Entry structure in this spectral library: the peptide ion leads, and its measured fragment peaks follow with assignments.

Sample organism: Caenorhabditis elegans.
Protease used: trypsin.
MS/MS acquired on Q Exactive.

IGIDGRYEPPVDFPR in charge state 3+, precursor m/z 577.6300
120.081 446 imm. F
129.102 357
136.076 275 imm. Y
143.118 567 a2+
157.133 188
171.113 765 b2+
175.119 220 y1+
185.128 312
215.139 160
227.175 178
237.123 156
242.150 641
277.118 177
284.197 563 b3+
295.165 145
306.159 373
313.223 67
316.128 55
329.155 57 internal-DGR
341.219 128
355.069 178
389.215 35
397.286 37
404.499 30
414.224 187 y7++
417.092 32
419.239 343 y3+
446.892 35
452.222 45
467.229 41
492.223 145 internal-DGRY
506.138 31
534.266 64 y4+
542.282 35
549.297 63
551.296 356
566.296 44
568.297 51
664.265 233
666.320 300
667.336 369
671.383 224
724.353 341 y12++
730.384 190 y6+
780.892 138 y13++
791.368 130
809.405 773 y14++
813.388 999
827.442 151 y7+
876.457 51 a8+
904.454 128 b8+
908.398 52
912.456 182
913.463 226
983.491 280 b9-H2O+
1119.556 45 y9+
1199.576 122
ID confidence: probable, 90%

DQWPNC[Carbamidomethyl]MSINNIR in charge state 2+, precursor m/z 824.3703
133.060 77
159.092 309 imm. W
178.052 204
185.165 80
210.025 648
213.160 195
244.092 914 b2+
262.119 46
285.116 39
301.533 35
311.136 48
369.213 47
372.138 59
430.172 68 b3+
516.286 100 y4+
609.791 396 y10++
629.378 57 y5+
650.187 57
702.829 215 y11++
716.405 199 y6+
766.352 64
847.438 176 y7+
872.485 63
882.455 58
899.447 234
900.444 364
971.548 69
1007.480 95 y8+
1046.515 71
1047.527 129
1121.513 58 y9+
1218.572 999 y10+
1345.840 61
ID confidence: secure, 99%